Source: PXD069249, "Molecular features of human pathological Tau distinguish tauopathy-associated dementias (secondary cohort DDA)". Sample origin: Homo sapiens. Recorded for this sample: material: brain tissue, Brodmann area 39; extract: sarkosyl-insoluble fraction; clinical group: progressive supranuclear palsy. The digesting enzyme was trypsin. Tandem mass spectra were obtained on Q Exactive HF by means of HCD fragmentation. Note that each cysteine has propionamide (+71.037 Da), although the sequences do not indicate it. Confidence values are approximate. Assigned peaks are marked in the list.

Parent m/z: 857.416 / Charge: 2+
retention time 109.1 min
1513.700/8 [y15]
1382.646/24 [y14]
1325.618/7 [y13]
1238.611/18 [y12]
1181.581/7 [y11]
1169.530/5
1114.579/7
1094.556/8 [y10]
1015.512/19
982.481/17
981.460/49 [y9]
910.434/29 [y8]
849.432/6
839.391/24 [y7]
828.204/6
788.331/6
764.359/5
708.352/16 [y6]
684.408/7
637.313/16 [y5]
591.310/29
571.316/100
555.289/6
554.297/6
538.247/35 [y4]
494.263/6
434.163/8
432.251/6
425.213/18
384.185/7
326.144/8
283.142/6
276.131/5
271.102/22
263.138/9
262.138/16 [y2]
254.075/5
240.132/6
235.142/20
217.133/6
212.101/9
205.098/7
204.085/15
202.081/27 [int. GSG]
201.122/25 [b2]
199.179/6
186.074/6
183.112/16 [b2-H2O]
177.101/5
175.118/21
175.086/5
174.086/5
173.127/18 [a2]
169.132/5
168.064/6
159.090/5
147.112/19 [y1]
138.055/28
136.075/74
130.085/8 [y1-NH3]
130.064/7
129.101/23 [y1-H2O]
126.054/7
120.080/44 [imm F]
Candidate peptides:
1. VTMGSGSLAAMAVFEDK (99%)
Modifications: none
Matched intensity: 44%
Cleavages seen: 14 of 16
From protein: Proteasome subunit beta type-7 (PSMB7, Q99436)
Taxon: Homo sapiens
Observed mass: 1712.817 Da